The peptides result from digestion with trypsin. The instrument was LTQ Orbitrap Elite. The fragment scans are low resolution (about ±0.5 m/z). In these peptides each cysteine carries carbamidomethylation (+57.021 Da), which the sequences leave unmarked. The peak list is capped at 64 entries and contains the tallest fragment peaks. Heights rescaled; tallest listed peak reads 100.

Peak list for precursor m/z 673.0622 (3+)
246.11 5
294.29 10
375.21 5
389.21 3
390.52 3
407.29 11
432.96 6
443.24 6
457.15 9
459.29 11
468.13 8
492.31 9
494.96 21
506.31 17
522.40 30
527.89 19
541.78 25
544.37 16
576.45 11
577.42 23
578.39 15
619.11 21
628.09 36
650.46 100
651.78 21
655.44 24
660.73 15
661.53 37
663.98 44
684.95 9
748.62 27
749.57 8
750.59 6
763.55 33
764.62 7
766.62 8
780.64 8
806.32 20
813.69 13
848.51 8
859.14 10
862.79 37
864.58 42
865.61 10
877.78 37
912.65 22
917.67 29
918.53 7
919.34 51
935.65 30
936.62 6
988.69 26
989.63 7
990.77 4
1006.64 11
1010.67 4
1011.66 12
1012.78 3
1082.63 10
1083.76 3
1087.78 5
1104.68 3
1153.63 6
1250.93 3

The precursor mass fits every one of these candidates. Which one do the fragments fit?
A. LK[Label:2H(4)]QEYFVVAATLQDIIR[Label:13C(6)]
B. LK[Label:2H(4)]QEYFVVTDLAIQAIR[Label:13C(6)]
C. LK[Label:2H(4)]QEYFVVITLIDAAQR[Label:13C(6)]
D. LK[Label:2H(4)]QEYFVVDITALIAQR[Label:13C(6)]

Result: A, LK[Label:2H(4)]QEYFVVAATLQDIIR[Label:13C(6)].

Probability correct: 99%
Fragment ions: y2 = 294.29; y3 or b6++ = 407.29; y7++ = 432.96; b7++ = 457.15; y8-H2O++ = 459.29; y9-H2O++ = 494.96; b8++ = 506.31; y4 = 522.40; b9++ = 541.78; y10-H2O++ = 544.37; b10++ = 577.42; b11-H2O++ = 619.11; b11++ = 628.09; y5 = 650.46; b13++ = 748.62; y6 = 763.55; y6 iso1 = 764.62; b14++ = 806.32; y14-H2O++ or b6 = 813.69; b15++ = 862.79; y7 = 864.58; y7 iso1 = 865.61; y15-H2O++ = 877.78; b7 = 912.65; b16++ = 919.34; y8 = 935.65; y8 iso1 = 936.62; y9-H2O = 988.69; y9 = 1006.64; b8 = 1011.66; b8 iso1 = 1012.78; b9 = 1082.63; b9 iso1 = 1083.76; y10-H2O = 1087.78; b10 = 1153.63